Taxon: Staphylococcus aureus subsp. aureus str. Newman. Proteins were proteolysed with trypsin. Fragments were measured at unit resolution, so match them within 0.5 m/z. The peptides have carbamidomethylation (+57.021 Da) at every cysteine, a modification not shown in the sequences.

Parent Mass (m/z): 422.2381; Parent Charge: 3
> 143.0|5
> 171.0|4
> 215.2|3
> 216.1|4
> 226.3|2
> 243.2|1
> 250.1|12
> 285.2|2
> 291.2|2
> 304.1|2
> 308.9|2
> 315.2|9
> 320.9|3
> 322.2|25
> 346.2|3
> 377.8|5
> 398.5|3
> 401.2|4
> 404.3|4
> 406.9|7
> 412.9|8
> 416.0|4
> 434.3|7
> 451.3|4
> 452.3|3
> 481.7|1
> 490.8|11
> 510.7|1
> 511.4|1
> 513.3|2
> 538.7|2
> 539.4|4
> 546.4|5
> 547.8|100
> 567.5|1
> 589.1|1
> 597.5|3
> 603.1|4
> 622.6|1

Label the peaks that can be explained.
{"y2": 304.1, "y6++": 377.8, "y7++": 434.3, "y8++": 490.8, "y9++": 547.8, "y10++": 597.5, "b2": 171.0, "b6++": 320.9}

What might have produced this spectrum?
{"AVNLLEHLAER": "very strong"}

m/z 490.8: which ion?
For m/z 490.8, the assignment is y8++: the last 8 residues (LLEHLAER), charge 2+.

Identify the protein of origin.
Dihydroneopterin aldolase (folB, P56740), residues 69 to 79.

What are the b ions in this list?
b2 and b6.